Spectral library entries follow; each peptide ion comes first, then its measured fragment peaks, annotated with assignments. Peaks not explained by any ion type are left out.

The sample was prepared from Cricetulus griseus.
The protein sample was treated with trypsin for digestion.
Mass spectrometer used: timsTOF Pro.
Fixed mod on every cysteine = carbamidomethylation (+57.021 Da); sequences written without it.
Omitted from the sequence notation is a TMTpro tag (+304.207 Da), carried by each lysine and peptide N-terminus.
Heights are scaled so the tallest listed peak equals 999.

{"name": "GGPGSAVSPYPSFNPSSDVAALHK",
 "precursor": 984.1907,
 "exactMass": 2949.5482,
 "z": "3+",
 "data": [[110.073, 27, "Imm-H"], [136.077, 26, "Imm-Y"], [451.321, 20, "y1"], [588.376, 45, "y2"], [660.362, 12, "b5"], [701.462, 26, "y3"], [706.317, 11, "PYPSFN internal"], [731.398, 33, "b6"], [772.500, 21, "y4"], [830.469, 66, "b7"], [843.534, 32, "y5"], [899.494, 21, "b8-H2O"], [917.501, 110, "b8"], [1177.617, 63, "b10"], [1328.747, 81, "y10"], [1442.799, 19, "y11"], [1589.865, 13, "y12"], [1755.921, 15, "y14-H2O"], [1773.944, 117, "y14"], [2034.067, 59, "y16"], [2950.557, 999, "parent"]]}
Match confidence: firm

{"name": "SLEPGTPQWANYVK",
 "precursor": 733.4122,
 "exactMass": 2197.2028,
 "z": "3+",
 "data": [[136.077, 405, "Imm-Y"], [159.093, 999, "Imm-W"], [392.247, 52, "b1"], [451.319, 269, "y1"], [483.236, 68, "PQWA internal"], [505.329, 59, "b2"], [550.386, 282, "y2"], [634.373, 471, "b3"], [713.452, 205, "y3"], [788.441, 225, "b5"], [827.501, 162, "y4"], [861.499, 91, "a6"], [871.488, 105, "b6-H2O"], [889.495, 307, "b6"], [898.540, 183, "y5"], [968.524, 110, "b7-H2O"], [1086.610, 55, "a8"], [1114.607, 90, "b8"]]}
Match confidence: firm

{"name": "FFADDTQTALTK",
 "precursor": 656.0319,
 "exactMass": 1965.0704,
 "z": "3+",
 "data": [[120.082, 999, "Imm-F"], [424.288, 68, "a1"], [449.166, 56, "FADD internal"], [451.318, 392, "y1"], [452.283, 618, "b1"], [552.367, 850, "y2"], [571.357, 101, "a2"], [599.351, 729, "b2"], [642.394, 73, "a3"], [647.436, 51, "y3-H2O"], [665.450, 456, "y3"], [670.386, 675, "b3"], [736.488, 260, "y4"], [785.414, 650, "b4"], [837.537, 100, "y5"], [900.440, 742, "b5"], [973.493, 49, "a6"], [983.477, 150, "b6-H2O"], [1001.492, 371, "b6"]]}
Match confidence: firm